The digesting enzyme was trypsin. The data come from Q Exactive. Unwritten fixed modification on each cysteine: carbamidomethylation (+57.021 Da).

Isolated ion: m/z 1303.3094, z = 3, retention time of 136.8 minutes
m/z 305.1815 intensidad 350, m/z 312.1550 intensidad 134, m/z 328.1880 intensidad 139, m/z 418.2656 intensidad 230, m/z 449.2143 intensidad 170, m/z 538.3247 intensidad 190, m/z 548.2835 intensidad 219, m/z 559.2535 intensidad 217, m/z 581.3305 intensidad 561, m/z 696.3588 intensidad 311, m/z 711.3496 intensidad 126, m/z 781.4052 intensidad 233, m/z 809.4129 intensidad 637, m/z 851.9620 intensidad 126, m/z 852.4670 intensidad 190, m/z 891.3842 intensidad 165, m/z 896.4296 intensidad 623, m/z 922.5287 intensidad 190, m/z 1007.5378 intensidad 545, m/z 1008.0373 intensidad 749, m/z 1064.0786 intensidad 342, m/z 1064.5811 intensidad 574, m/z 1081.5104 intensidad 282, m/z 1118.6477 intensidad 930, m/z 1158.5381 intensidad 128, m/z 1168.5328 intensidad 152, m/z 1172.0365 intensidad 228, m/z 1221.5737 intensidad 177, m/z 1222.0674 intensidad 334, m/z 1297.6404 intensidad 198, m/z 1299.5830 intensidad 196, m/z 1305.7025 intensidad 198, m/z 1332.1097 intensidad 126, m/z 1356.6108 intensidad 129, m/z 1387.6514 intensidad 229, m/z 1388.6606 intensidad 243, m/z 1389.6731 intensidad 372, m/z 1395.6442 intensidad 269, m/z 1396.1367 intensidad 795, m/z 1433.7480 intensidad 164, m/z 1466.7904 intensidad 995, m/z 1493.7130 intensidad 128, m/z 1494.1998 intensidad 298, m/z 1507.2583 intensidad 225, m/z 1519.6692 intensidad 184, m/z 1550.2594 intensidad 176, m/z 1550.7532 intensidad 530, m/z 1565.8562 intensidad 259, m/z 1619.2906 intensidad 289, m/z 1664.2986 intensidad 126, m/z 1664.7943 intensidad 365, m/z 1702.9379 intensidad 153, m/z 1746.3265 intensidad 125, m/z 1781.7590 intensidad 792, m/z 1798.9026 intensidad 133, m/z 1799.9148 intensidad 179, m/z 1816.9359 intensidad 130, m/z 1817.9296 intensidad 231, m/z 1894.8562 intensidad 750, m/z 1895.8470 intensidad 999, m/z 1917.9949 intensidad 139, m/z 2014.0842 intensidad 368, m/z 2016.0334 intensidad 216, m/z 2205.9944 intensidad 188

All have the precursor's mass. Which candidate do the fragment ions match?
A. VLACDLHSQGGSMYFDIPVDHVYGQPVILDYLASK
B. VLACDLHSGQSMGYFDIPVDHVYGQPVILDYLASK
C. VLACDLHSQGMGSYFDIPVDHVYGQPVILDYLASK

Option B: VLACDLHSGQSMGYFDIPVDHVYGQPVILDYLASK.

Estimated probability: 0.99
Matched peaks: 305.1815 y3 | 312.1550 internal PVD | 418.2656 y4 | 449.2143 internal PVDH | 538.3247 internal PVILD | 548.2835 internal PVDHV | 559.2535 b5 | 581.3305 y5 | 696.3588 y6 | 711.3496 internal PVDHVY | 781.4052 a7 | 809.4129 b7 | 851.9620 y15 2+ | 852.4670 y15 2+ M+1 | 891.3842 b16 2+ | 896.4296 b8 | 922.5287 y8 | 1007.5378 y18 2+ | 1008.0373 y18 2+ M+1 | 1064.0786 y19 2+ | 1064.5811 y19 2+ M+1 | 1081.5104 b10 | 1118.6477 y10 | 1168.5328 b11 | 1172.0365 b21 2+ | 1221.5737 b22 2+ | 1222.0674 b22 2+ M+1 | 1297.6404 precursor-NH3 3+ | 1299.5830 b12 | 1356.6108 b13 | 1395.6442 b25 2+ | 1396.1367 b25 2+ M+1 | 1466.7904 y13 | 1493.7130 b27 2+ | 1519.6692 b14 | 1550.2594 b28 2+ | 1550.7532 b28 2+ M+1 | 1565.8562 y14 | 1664.2986 b30 2+ | 1664.7943 b30 2+ M+1 | 1702.9379 y15 | 1781.7590 b16 | 1799.9148 y16-H2O | 1817.9296 y16 | 1894.8562 b17 | 1895.8470 b17 M+1 | 2014.0842 y18 | 2205.9944 b20